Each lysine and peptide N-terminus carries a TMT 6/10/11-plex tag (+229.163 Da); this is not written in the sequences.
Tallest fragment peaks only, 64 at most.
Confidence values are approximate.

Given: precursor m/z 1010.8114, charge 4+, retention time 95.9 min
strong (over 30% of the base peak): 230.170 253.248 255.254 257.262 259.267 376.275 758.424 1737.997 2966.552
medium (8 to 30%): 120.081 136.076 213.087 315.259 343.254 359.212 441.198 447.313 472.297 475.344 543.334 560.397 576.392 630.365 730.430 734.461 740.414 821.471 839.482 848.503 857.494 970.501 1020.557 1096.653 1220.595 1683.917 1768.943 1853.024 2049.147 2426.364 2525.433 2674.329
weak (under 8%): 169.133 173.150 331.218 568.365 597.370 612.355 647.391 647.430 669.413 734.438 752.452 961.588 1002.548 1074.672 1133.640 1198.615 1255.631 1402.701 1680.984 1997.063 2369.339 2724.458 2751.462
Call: ELASQPDIDGFLVGGASLKPEFVDIINSATVK plus a sodium ion in place of a proton (+21.982 Da), site not determined, probability 0.90
Protein: Triose-phosphate isomerase (KIW84_057850, A0A9D5ANH2)
Location: 220-251
Organism: Pisum sativum
Fragment annotation:
* 376.275 = y1+ +K
* 475.344 = y2+ +V
* 576.392 = y3+ +T
* 647.430 = y4+ +A
* 734.461 = y5+ +S
* 848.503 = y6+ +N
* 961.588 = y7+ +I
* 1074.672 = y8+ +I
* 1683.917 = y13+
* 2369.339 = y18+
* 2426.364 = y19+ +G
* 2525.433 = y20+ +V
* 359.212 = b1+ +E
* 472.297 = b2+ +L
* 543.334 = b3+ +A
* 630.365 = b4+ +S
* 758.424 = b5+ +Q
* 970.501 = b7+ +PD
* 1198.615 = b9+ +ID
* 1255.631 = b10+ +G
* 1402.701 = b11+ +F
* 2966.552 = b24+
* 612.355 = b4-H2O+
* 740.414 = b5-H2O+
* 331.218 = a1+
* 730.430 = a5+
* 441.198 = int. PDID
* 120.081 = Imm-F
* 230.170 = tag ion

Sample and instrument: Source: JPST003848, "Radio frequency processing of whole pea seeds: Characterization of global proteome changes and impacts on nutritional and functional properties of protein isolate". The specimen is from Lathyrus oleraceus subsp. oleraceus. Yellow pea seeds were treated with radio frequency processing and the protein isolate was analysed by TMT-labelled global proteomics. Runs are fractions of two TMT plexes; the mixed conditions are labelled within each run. Experimental condition: material: seed protein isolate. Proteins were subjected to digestion with trypsin. Spectra were acquired on Q Exactive.